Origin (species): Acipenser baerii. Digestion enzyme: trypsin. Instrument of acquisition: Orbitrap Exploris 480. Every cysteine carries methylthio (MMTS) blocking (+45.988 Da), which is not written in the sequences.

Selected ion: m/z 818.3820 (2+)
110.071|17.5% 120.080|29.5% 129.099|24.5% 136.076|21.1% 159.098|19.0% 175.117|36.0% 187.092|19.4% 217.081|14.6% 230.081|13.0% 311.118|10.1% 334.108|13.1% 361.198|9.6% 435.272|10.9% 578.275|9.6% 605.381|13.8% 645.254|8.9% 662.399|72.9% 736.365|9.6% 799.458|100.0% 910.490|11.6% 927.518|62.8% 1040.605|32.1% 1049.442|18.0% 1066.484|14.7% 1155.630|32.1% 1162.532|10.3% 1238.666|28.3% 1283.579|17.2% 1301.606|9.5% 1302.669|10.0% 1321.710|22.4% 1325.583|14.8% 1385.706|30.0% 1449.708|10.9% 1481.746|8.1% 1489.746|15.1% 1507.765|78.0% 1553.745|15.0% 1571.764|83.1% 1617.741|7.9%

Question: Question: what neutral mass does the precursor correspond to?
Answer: 1634.749 Da, which is the difference m/z − 1.00728 multiplied by 2.

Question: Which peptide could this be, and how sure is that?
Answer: GEM(+15.99)M(+15.99)DLQHGGLFLR [confident]

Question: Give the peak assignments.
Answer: 175.117: y1+; 435.272: y3+; 605.381: y5+; 662.399: y6+; 799.458: y7+; 927.518: y8+; 1040.605: y9+; 1155.630: y10+; 1302.669: y11+; 1449.708: y12+; 334.108: b3+; 910.490: y8-NH3+; 1238.666: y11-CH4SO+; 1385.706: y12-CH4SO+; 645.254: b6-CH4SO+; 110.071: Imm-H; 120.080: Imm-F

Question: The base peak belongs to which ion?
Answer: The signal at m/z 799.458 corresponds to y7+, namely the last 7 residues (HGGLFLR), charge 1+.

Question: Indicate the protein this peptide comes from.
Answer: L-lactate dehydrogenase (EOD39_3490, A0A444UMS5, Acipenser ruthenus), residues 61 to 74 (not unique: other genes encoding it, 1).